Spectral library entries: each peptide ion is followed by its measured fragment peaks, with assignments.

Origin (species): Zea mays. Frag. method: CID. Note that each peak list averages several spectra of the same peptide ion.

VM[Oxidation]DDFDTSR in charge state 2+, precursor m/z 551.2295
855.3347/100 <y(7)>; 740.3093/41 <y(6)>
625.2804/31 <y(5)>; 501.6888/30 <y(8)²⁺>
519.2253/20 <p-CH4SO²⁺>; 1002.3700/20 <y(8)>
691.4101/17; 938.3688/14 <y(8)-CH4SO>
873.4303/14; 779.4022/12
478.2185/12 <y(4)>; 502.1822/11 <y(8)²⁺ 13C>
460.6756/10; 837.3272/9 <y(7)-H2O>
469.6889/9 <y(8)-CH4SO²⁺>; 905.4344/7
691.3471/7; 984.3544/7 <y(8)-H2O>
865.3168/7; 518.7362/6
520.7510/6; 363.1882/6 <y(3)>
831.4382/6; 477.1546/6 <b(4)>
378.0893/6 <internal M[Oxidation]DD>; 542.2758/6
911.3548/6; 524.2740/5
493.6762/5; 483.2028/5
718.3628/5; 300.1214/4
484.1720/4; 613.3293/4
560.2244/4 <b(5)-CH4SO>; 599.2459/4
857.4033/3; 619.2887/3
822.3930/3; 411.1410/3
How sure: confident

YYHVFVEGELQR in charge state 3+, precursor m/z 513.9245
646.8335/100; 646.3299/90
589.7881/28; 602.3198/27 <y(5)>
710.3208/16 <b(5)>; 731.3587/15 <y(6)>
695.8671/12; 563.2564/12 <b(4)>
746.3680/11; 464.1833/9 <b(3)>
533.2698/9; 713.3480/7 <y(6)-H2O>
416.2571/6 <y(3)>; 637.3219/6
561.2797/6; 689.3503/6
703.3523/6; 518.3010/5
856.4717/5; 781.3868/5
532.7677/5; 967.4804/5
561.7732/5; 716.3641/4
535.2619/4 <a(4)>; 726.3486/4
542.2897/4; 386.2002/4
545.2961/4 <y(4)>; 705.8121/4
303.1718/4 <y(2)>; 938.4260/4 <b(7)>
574.3204/4; 695.3255/3
505.2528/3; 547.2593/3 <internal YHVF>
428.7335/3; 352.1465/3
433.2110/3; 332.1270/3
How sure: confident

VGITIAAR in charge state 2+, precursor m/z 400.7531
701.4208/100 <y(7)>; 531.3160/98 <y(5)>
644.4007/27 <y(6)>; 703.4237/18
430.2661/17 <y(4)>; 683.4122/15 <y(7)-H2O>
514.2912/14 <y(5)-NH3>; 689.3809/11
317.1902/10 <y(3)>; 513.3104/9 <y(5)-H2O>
398.1839/8; 514.1838/8
632.3657/8; 502.2723/8
738.3921/7; 602.3546/7
633.3773/7; 688.3850/6
272.1567/6 <internal GIT>; 285.6670/6
299.2016/6; 517.2614/6
439.2352/6; 256.1481/6
414.2632/6; 534.2814/5
542.7899/5; 282.1474/5
542.2791/5; 486.2477/5
702.4555/5; 318.1897/5
431.2799/5; 587.3383/5
685.4010/5; 322.1503/5
501.2690/5; 370.1845/5
617.3714/5; 711.4041/5
How sure: confident

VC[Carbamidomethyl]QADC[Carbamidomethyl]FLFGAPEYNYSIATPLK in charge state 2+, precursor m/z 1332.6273
1269.5239/100 <b(11)>; 994.3974/96 <b(8)>
1395.6995/88 <y(12)>; 1141.4678/77 <b(9)>
357.2425/60 <y(3)>; 881.3155/57 <b(7)>
529.3265/52 <y(5)>; 458.2894/34 <y(4)>
729.4402/33 <y(7)>; 1143.4669/31
574.2218/28 <b(5)>; 734.2479/28 <b(6)>
1523.7598/28 <y(14)>; 1198.4871/24 <b(10)>
1324.1060/23 <p-NH3²⁺>; 459.1947/23 <b(4)>
966.4065/20 <a(8)>; 1006.5425/20 <y(9)>
642.4088/17 <y(6)>; 895.3329/16
1525.7631/15; 977.3823/12 <b(8)-NH3>
9.0000/2; 8.0000/2
How sure: confident